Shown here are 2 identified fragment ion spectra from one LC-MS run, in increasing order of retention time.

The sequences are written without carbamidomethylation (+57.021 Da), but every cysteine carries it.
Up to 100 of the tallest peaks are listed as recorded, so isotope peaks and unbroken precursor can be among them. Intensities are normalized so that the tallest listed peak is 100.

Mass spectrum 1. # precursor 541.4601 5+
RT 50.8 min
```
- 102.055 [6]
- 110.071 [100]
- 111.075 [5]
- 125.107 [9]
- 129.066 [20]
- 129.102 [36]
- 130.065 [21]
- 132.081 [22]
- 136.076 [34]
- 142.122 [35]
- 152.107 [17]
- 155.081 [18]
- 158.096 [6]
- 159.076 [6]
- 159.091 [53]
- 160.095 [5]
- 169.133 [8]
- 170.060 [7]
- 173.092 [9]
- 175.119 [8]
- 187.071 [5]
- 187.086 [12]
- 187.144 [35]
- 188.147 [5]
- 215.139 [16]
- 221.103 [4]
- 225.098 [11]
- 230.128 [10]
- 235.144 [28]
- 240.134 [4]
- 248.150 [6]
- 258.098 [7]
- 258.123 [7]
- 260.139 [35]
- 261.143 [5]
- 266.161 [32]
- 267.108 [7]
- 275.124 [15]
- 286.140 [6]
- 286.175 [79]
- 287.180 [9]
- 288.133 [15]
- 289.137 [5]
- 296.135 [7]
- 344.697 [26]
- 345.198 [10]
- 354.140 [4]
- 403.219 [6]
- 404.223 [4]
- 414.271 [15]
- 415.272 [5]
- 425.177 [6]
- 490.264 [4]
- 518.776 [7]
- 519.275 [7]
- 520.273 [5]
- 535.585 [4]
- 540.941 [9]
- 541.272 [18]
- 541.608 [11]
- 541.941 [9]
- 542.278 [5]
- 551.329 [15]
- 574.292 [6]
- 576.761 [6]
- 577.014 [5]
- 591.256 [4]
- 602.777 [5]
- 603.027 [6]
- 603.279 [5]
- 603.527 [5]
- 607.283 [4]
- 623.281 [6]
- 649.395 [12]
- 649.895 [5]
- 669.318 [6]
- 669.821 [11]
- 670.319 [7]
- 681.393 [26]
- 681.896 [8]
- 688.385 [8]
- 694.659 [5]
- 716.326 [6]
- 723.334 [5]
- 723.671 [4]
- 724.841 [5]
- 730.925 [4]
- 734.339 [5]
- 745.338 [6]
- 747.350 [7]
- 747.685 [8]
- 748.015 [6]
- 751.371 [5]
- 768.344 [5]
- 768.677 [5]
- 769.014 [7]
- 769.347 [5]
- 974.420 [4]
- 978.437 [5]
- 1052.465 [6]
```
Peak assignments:
102.06: imm(E)
110.07: imm(H)
111.08: imm(H) M+1
159.09: imm(W)
160.10: imm(W) M+1
187.14: a2
188.15: a2 M+1
215.14: b2
286.18: y3
287.18: y3 M+1
296.14: ASH internal
344.70: y6 2+
345.20: y6 2+ M+1
354.14: SHE internal
403.22: HHK internal
414.27: y4
415.27: y4 M+1
425.18: ASHE internal
490.26: y9 2+
518.78: y10 2+
519.28: y10 2+ M+1
551.33: y5
574.29: y11-H2O 2+
669.32: y13 2+
688.39: y6
724.84: y14-H2O 2+
768.34: y21 3+
768.68: y21 3+ M+1
769.01: y21 3+ M+2
769.35: y21 3+ M+3
Proposed peptides:
#1 LTWASHEKM(+15.99)HEGDEGPGHHHKPGL | good, 90%
Explained intensity: 39%
Bond coverage: 9 of 23
Precursor neutral mass: 2702.264 Da
Residues the ladder does not order: L1-T2, A4-E11, G12-E14, P16-H18, P22-L24

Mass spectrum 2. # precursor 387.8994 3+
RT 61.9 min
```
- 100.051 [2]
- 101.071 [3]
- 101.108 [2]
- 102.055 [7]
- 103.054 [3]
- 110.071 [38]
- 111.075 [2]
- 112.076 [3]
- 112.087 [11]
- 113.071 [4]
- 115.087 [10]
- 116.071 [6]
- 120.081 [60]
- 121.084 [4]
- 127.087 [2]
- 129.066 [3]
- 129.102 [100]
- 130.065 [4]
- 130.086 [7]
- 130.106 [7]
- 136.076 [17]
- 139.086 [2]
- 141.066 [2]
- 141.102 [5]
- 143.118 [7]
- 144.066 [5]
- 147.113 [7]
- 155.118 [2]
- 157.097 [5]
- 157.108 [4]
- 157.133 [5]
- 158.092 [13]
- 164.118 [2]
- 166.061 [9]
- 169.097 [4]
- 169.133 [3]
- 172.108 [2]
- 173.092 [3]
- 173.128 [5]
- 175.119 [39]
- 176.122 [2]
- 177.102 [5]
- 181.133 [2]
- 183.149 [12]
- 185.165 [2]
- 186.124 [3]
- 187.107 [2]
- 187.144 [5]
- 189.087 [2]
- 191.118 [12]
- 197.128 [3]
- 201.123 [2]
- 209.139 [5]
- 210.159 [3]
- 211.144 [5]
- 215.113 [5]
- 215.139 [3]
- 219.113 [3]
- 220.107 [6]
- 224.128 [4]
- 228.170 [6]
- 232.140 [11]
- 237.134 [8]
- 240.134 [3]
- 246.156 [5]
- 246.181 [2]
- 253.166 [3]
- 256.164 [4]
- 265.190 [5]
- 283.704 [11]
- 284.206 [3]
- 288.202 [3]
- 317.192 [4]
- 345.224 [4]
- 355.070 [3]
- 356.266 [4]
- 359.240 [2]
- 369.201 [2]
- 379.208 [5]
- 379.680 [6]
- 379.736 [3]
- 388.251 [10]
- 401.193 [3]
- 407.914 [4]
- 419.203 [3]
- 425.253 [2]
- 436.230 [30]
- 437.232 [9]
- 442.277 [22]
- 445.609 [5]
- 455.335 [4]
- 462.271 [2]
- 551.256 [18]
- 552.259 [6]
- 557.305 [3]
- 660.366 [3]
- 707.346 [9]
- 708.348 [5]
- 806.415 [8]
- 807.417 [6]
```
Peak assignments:
101.11: a1
112.09: imm(R-NH3)
120.08: imm(F)
121.08: imm(F) M+1
157.11: y1-H2O
158.09: y1-NH3
175.12: y1
176.12: y1 M+1
210.16: b2-H2O
211.14: b2-NH3
215.11: y2-NH3
228.17: b2
232.14: y2
256.16: VGV internal
356.27: b3
379.21: y3
419.20: y4-NH3
436.23: y4
437.23: y4 M+1
455.34: b4
551.26: y5
552.26: y5 M+1
707.35: y7
708.35: y7 M+1
806.42: y8
807.42: y8 M+1
Proposed peptides:
#1 KVKVGVN(+0.98)GFGR | firm, 99%
Explained intensity: 37%
Bond coverage: 8 of 10
Precursor neutral mass: 1160.676 Da
Residues the ladder does not order: K1-V2, G5-V6

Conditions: In terms of species, the sample is from Homo sapiens. Recorded for this sample: method: Q Exactive, nanoUPLC C18, data-dependent MS/MS; material: archaeological dental calculus; extract: FASP tryptic peptides. Ions fragmented via HCD.